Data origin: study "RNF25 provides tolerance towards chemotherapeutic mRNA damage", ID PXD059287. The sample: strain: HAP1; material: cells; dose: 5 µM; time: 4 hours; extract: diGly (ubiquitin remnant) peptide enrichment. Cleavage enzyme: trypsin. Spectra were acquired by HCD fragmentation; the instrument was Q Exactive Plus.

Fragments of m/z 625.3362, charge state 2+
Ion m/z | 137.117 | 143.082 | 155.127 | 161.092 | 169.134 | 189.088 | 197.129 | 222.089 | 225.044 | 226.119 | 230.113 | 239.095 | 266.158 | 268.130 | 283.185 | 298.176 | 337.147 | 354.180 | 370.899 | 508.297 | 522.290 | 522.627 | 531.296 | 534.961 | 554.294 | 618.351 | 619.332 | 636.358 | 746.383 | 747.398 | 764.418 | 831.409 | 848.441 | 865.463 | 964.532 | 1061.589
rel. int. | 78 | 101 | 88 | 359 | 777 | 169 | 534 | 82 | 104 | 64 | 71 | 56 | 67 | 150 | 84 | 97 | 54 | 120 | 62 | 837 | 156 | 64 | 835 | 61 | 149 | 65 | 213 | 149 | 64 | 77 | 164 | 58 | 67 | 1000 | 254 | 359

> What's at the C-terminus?
It is lysine (K).

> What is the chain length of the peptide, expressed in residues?
Peptide length = 11 residues.

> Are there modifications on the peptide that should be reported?
Yes, it carries a heavy SILAC label on K11.

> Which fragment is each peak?
y1 at 155.127; y2 at 283.185; y4 at 508.297; y5 at 636.358; y6 at 764.418; y7 at 865.463; y8 at 964.532; y9 at 1061.589; y9^2 at 531.296; b2 at 189.088; y1-18 at 137.117; y2-17 at 266.158; y5-17 at 619.332; y6-17 at 747.398; y7-17 at 848.441; y9-18^2 at 522.290; b3-18 at 268.130; a2 at 161.092; internal PV-28 at 169.134; internal PV at 197.129; internal QP at 226.119; internal TQ at 230.113; internal PVT at 298.176; internal QQP at 354.180; internal PVTQQ at 554.294

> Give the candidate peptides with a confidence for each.
#1 TSPVTQQPQQK[Label:13C(6)15N(2)] (prob. 99%)